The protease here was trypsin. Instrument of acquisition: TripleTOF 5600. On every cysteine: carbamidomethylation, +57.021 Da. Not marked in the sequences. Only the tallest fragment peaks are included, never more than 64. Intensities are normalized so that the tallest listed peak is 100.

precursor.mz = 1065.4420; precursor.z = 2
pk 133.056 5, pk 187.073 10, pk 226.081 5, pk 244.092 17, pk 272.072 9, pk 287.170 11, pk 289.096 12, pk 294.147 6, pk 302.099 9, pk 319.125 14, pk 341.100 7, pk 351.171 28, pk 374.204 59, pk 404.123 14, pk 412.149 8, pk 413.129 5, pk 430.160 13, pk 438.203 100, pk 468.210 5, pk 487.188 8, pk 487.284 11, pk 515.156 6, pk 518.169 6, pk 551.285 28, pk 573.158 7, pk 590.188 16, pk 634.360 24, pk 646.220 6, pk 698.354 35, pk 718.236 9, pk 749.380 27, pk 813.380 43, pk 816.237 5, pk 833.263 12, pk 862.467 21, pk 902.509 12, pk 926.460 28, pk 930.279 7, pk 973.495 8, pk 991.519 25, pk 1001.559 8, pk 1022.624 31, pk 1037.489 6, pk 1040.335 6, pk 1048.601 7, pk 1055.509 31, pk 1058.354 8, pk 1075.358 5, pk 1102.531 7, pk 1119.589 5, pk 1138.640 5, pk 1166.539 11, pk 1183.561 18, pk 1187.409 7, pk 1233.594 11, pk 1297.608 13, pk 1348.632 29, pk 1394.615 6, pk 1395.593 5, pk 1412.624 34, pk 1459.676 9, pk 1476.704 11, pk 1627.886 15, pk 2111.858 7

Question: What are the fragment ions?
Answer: y2+ +M[Oxidation]K 294.147, y3+ +G 351.171, y4+ +S 438.203, y5+ +I 551.285, y6+ +F 698.354, y7+ +D 813.380, y8+ +L 926.460, y9+ +E 1055.509, y10+ +Q 1183.561, y11+ +N 1297.608, y12+ +D 1412.624, b2+ +GE 187.073, b3+ +D 302.099, b4+ +Q 430.160, b5+ +C 590.188, b6+ +Q 718.236, b7+ +D 833.263, b9+ +NQ 1075.358, y3-CH4SO+ 287.170, y4-CH4SO+ 374.204, y5-CH4SO+ 487.284, y6-CH4SO+ 634.360, y7-CH4SO+ 749.380, y8-CH4SO+ 862.467, y9-H2O+ 1037.489, y10-NH3+ 1166.539, y12-CH4SO+ 1348.632, y12-H2O+ 1394.615, y12-NH3+ 1395.593, y13-CH4SO+ 1476.704, b4-H2O+ 412.149, b4-NH3+ 413.129, b5-NH3+ 573.158, b7-NH3+ 816.237, b8-NH3+ 930.279, b9-NH3+ 1058.354, b10-NH3+ 1187.409, int(DQ) 244.092, int(QC) 289.096, int(DQC) 404.123, int(CQDN) 518.169

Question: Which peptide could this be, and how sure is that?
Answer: GEDQCQDNQELDFISGM[Oxidation]K
Posterior probability: 0.99

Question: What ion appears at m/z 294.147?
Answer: The peak at m/z 294.147 is assigned to y2+, which represents the last 2 residues (MK), charge 1+.

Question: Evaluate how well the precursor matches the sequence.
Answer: +0.8 ppm, based on a calculated m/z of 1065.4412.

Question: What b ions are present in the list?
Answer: b2, b3, b4, b5, b6, b7 and b9.

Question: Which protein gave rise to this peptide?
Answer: A-kinase anchoring protein 4 (AKAP4, A0A286ZWH7), residues 680 to 697.